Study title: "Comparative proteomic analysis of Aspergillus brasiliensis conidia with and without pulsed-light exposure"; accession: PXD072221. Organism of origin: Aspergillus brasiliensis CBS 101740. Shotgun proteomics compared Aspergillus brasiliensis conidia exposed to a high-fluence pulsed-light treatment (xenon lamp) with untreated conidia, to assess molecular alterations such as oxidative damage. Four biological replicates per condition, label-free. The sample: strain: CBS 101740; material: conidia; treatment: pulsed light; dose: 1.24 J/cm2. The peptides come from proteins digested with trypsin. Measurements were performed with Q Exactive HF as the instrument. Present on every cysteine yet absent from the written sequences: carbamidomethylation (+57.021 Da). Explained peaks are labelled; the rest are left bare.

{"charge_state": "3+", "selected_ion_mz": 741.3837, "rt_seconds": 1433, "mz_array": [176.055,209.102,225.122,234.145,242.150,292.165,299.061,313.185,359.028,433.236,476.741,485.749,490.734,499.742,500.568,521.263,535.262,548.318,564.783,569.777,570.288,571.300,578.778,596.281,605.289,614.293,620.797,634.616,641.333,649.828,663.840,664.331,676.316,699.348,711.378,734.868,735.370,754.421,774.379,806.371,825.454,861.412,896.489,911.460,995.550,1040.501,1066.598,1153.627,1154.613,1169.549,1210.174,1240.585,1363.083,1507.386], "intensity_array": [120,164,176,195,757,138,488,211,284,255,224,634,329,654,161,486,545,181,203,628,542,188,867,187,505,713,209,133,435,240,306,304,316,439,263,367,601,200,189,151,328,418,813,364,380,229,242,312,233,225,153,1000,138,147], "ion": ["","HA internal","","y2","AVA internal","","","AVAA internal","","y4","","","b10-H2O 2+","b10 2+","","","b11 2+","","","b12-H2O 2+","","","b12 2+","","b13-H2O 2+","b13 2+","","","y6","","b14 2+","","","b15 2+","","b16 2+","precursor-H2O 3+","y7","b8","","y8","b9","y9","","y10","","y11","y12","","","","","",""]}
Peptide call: ATGSRPGFSHASAVAALAHAQSK [99%]
Modifications: none
Molecular formula: C95H152N32O30
Calculated mass: 2221.1352 Da
Mass error: -2.7 ppm
Matched intensity: 57%
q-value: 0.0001
Protein: Eisosome protein 1 (ASPBRDRAFT_45014, A0A1L9UGF9)
Residues: 59-81
Measured neutral mass: 2221.129 Da
Order not shown by the fragments: A1-F8, A18-H19, A20-Q21, S22-K23